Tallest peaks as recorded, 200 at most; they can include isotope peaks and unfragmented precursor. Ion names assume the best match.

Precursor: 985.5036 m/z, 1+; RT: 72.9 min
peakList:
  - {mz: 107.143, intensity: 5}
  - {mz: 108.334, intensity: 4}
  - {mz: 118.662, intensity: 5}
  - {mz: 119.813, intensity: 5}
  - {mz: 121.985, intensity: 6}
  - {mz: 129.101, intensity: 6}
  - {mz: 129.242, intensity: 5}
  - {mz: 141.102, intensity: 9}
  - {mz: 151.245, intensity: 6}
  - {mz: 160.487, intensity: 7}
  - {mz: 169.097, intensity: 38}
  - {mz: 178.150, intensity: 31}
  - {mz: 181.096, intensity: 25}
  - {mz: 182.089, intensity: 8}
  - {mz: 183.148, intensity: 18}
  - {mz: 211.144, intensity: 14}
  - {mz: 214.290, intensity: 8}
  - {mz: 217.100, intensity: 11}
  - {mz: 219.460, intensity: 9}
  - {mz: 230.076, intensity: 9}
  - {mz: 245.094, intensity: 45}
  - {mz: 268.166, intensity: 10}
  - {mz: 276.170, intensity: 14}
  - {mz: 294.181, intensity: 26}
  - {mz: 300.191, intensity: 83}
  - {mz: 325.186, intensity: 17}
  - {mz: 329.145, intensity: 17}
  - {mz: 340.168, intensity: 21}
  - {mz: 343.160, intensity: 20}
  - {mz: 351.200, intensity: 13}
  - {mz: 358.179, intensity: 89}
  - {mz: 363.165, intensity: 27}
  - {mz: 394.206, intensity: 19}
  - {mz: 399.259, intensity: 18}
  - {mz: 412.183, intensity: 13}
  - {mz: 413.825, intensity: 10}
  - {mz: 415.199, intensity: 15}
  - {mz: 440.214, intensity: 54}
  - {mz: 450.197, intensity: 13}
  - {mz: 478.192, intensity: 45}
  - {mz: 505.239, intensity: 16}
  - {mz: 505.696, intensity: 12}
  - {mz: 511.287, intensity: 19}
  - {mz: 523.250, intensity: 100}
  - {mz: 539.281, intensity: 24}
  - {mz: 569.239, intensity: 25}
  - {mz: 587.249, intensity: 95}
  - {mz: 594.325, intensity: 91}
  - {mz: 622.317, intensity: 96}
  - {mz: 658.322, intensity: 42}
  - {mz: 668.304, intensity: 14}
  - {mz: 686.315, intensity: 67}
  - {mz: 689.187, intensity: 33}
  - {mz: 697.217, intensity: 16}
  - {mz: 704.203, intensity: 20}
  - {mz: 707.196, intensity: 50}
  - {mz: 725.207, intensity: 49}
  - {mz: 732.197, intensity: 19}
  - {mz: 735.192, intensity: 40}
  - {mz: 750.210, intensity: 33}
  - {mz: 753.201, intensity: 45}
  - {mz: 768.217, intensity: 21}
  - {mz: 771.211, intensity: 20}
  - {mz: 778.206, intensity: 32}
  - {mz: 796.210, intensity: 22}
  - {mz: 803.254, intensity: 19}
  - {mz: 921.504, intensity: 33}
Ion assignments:
| m/z | ion |
|---|---|
| 300.19 | y3+ |
| 399.26 | y4+ |
| 245.09 | b2+ |
| 358.18 | b3+ |
| 415.20 | b4+ |
| 587.25 | b6+ |
| 686.32 | b7+ |
| 181.10 | b2-CH4SO+ |
| 294.18 | b3-CH4SO+ |
| 351.20 | b4-CH4SO+ |
| 523.25 | b6-CH4SO+ |
| 569.24 | b6-H2O+ |
| 622.32 | b7-CH4SO+ |
| 668.30 | b7-H2O+ |
| 217.10 | a2+ |
| 658.32 | a7+ |
| 921.50 | parent-CH4SO+ |
| 230.08 | internal GGD |
| 268.17 | internal PIG |
| 325.19 | internal PIGG |
| 329.15 | internal GGDV |
| 343.16 | internal IGGD |
| 440.21 | internal PIGGD |
| 539.28 | internal PIGGDV |
Hits:
1. M[Oxidation]PIGGDVPAL (99%)
Molecular formula: C43H72N10O14S
Monoisotopic mass: 984.4950 Da
Mass error: +1.3 ppm
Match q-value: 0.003
Protein match: Utrophin (UTRN, P46939)
Position in protein: 2586-2595

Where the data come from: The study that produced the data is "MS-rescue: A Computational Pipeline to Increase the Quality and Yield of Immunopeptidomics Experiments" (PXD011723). The specimen is from Homo sapiens. Take into account that no protease digestion was applied to these peptides. These spectra were measured on Orbitrap Fusion Lumos.